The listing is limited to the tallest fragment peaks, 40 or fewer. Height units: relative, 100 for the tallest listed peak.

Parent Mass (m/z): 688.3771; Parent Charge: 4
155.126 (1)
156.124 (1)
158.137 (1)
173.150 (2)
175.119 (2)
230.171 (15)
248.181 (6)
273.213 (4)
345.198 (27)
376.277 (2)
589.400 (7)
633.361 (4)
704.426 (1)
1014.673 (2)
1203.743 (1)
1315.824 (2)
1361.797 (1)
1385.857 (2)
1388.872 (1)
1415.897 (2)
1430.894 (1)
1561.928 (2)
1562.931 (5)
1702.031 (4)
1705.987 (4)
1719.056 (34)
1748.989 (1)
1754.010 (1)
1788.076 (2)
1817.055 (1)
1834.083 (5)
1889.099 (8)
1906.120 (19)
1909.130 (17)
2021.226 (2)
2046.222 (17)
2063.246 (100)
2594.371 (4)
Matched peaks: y1 = 175.119; tag ion = 230.171; y3 = 589.400; y4 = 704.426; b5 = 1014.673; b9 = 1385.857
Hits:
  [TMT6plex]-VTK[TMT6plex]INVSGQWEGEC[Carbamidomethyl]N[Deamidated]GK[TMT6plex]R | very likely, 90%
Modifications: a TMT 6/10/11-plex tag on the N-terminus, a TMT 6/10/11-plex tag on K3, carbamidomethylation on C14, deamidation on N15 and a TMT 6/10/11-plex tag on K17
Molecular formula: C110[13C]12H199N30[15N]3O36S
Error: +0.1 ppm
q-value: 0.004
Protein: Adapter molecule crk (CRK, P46108)
Location: 266-283
Species: Homo sapiens
Observed mass: 2749.479 Da
Residues the ladder does not order: V1-N5, V6-Q9, W10-C14, G16-K17

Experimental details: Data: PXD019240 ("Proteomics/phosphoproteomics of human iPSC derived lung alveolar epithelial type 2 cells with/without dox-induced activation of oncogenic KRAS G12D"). Sampled organism(s): Homo sapiens. Recorded for this sample: strain: iPSC line with NKX2-1 GFP and SFTPC tdTomato reporters; material: iPSC-derived alveolar epithelial type 2 cells; genotype: doxycycline-inducible KRAS G12D in AAVS1; extract: whole proteome; tmt mix: doxycycline vs vehicle. The protease used was trypsin. Spectra were acquired on Q Exactive HF-X. Charge deconvolution was applied to those fragments whose charge was readable.